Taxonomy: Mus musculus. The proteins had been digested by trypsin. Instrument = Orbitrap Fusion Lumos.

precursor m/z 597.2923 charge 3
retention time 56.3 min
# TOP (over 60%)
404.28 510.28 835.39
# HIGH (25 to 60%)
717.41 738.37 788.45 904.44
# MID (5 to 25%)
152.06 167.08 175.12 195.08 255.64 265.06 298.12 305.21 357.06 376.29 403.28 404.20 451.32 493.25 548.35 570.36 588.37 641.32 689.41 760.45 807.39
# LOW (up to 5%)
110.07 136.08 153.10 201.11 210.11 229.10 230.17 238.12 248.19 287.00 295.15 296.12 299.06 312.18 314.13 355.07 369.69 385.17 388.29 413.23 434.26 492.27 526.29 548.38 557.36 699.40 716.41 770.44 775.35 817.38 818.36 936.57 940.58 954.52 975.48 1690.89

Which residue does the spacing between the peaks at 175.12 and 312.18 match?
A residue mass of 137.06, that of histidine (H), matches the observed gap of 137.06.

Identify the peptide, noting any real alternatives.
* (+304.21)-VPSEAPS(+79.97)PMPTHR | very strong

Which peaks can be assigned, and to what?
y1 175.12
y2 312.18
y3 413.23
y4 510.28
y4^2+ 255.64
y5 641.32
y6 738.37
y6^2+ 369.69
b1 404.28
b3 588.37
b4 717.41
b5 788.45
y2-NH3 295.15
y4-H2O 492.27
y4-NH3 493.25
y7-H3PO4 807.39
y7-H3PO4^2+ 404.20
y8-H3PO4 904.44
y9-H3PO4 975.48
b3-H2O 570.36
b4-H2O 699.40
b5-H2O 770.44
b7-H3PO4 954.52
a1 376.29
a4 689.41
a5 760.45
PM-CO internal 201.11
PM internal 229.10
PS(+79.97) internal 265.06
PSE-H2O internal 296.12
PSE internal 314.13
PSEA internal 385.17
imm. H 110.07
whole tag 305.21

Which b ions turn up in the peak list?
b1, b3, b4 and b5.

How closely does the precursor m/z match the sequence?
A theoretical m/z of 597.2924 puts the error at -0.2 ppm.

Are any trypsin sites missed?
Missed cleavages: none.